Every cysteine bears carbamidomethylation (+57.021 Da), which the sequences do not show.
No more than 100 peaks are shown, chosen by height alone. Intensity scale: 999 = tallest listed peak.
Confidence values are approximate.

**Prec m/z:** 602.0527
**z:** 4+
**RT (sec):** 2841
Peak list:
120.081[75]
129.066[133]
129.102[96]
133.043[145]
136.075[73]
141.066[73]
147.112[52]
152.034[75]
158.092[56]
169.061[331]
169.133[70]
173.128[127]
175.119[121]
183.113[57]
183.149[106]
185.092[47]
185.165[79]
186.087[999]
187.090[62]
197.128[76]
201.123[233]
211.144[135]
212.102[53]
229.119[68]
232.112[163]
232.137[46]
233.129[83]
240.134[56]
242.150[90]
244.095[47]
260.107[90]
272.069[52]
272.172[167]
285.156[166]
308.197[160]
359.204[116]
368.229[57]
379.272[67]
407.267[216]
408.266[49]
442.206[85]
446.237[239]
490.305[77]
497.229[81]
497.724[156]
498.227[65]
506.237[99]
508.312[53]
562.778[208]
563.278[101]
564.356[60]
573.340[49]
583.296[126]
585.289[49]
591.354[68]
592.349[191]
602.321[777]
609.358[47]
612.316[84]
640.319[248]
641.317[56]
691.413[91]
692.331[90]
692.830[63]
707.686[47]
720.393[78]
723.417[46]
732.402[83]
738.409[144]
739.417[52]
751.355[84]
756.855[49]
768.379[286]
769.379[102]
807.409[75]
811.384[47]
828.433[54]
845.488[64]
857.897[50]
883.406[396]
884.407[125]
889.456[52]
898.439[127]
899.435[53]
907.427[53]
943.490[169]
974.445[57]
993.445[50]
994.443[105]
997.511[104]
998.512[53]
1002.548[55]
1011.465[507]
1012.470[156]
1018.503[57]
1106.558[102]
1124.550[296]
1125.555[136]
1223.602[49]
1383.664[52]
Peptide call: GQVPPLVTTECVIQDQGHSSPR (very high, 99%)
Modifications: only the fixed ones; Molecular formula: C101H165N31O35S; Calculated monoisotopic mass: 2404.1805 Da; Bond coverage: 17 of 21; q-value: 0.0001; Source protein: SEC24 homolog D, COPII coat complex component (Sec24d, Q6NXL1); Protein's organism: Mus musculus; Neutral mass: 2404.182 Da; Order not fixed by the main ion series: G1-Q2, P4-L6
Labelled peaks: 133.043 Imm-C(cam) | 158.092 a2 | 169.061 b2-NH3 | 169.133 internal-VP-CO | 173.128 internal-VT-CO | 175.119 y1 | 183.113 internal-VT-H2O | 183.149 internal-PL-CO | 185.092 internal-SP | 186.087 b2 | 187.090 b2 13C | 197.128 internal-VP | 201.123 internal-VT | 211.144 internal-PL | 232.112 internal-CV-CO | 242.150 internal-IQ | 244.095 internal-QD | 260.107 internal-CV | 272.172 y2 | 285.156 b3 | 308.197 internal-PPL | 359.204 y3 | 407.267 internal-VPPL | 442.206 y8++ | 446.237 y4 | 497.229 y9-H2O++ | 497.724 y9-NH3++ | 498.227 y9-NH3++ 13C | 506.237 y9++ | 508.312 internal-PPLVT | 562.778 y10++ | 563.278 y10++ 13C | 564.356 a6 | 583.296 y5 | 592.349 b6 | 612.316 y11++ | 640.319 y6 | 641.317 y6 13C | 691.413 b7 | 692.331 y12++ | 692.830 y12++ 13C | 707.686 y19+++ | 751.355 y7-NH3 | 756.855 y13++ | 768.379 y7 | 769.379 y7 13C | 857.897 y15++ | 883.406 y8 | 884.407 y8 13C | 907.427 y16++ | 993.445 y9-H2O | 994.443 y9-NH3 | 1011.465 y9 | 1012.470 y9 13C | 1124.550 y10 | 1125.555 y10 13C | 1223.602 y11 | 1383.664 y12

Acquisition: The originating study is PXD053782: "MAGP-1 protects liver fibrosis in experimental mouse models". Derived from Mus musculus. Sample details: material: liver extracellular matrix scaffold; genotype: wild type (Mfap2+/+ littermate); treatment: carbon tetrachloride (CCl4) injection; time: 8 weeks of CCl4; extract: decellularized insoluble matrix, in-solution digest. The proteins underwent trypsin digestion. Tandem mass spectra were obtained on LTQ Orbitrap Elite by means of HCD fragmentation.